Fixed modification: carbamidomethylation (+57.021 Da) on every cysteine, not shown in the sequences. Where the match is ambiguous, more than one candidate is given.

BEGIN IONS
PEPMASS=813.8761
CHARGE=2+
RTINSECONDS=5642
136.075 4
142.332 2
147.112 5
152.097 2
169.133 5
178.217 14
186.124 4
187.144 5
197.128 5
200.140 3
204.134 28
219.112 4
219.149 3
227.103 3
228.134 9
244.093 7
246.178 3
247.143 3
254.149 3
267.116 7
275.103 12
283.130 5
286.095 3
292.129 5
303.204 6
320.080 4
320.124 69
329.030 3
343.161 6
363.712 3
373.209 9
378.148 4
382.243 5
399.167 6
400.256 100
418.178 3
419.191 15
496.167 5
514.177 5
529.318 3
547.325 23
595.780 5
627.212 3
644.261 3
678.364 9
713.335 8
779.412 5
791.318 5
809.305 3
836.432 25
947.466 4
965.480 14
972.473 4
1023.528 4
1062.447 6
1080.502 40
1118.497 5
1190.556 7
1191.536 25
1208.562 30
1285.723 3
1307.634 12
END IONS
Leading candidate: DGFVQDEGTMFPVGK, probability 99%
PTMs: none
Molecular formula: C72H107N17O24S
Theoretical neutral mass: 1625.7396 Da
Mass error: -1.2 ppm
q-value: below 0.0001
Species: Homo sapiens
Observed mass: 1625.738 Da
Marked peaks: y1 147.112, internal PV-CO 169.133, y2-H2O 186.124, internal PV 197.128, internal VQ-CO 200.140, y2 204.134, internal FV-CO 219.149, internal VQ 228.134, internal QD 244.093, internal FV 247.143, internal PVG 254.149, a3 292.129, y3 303.204, b3 320.124, internal VQD 343.161, y4-H2O 382.243, y4 400.256, b4 419.191, y5 547.325, y11-H2O 2+ 595.780, b6-H2O 644.261, y6 678.364, y7 779.412, b7 791.318, y8 836.432, y9-H2O 947.466, y9 965.480, y10 1080.502, y11-H2O 1190.556, y11-NH3 1191.536, y11 1208.562, y12 1307.634

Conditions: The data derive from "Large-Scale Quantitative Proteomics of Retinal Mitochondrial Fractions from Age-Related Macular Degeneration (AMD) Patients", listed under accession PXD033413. The sample is from Homo sapiens. Recorded for this sample: material: retinal pigment epithelium, organelle-enriched fraction; clinical group: no AMD (Minnesota Grading System stage 1). Protease used: trypsin. Acquired on Orbitrap Fusion Lumos.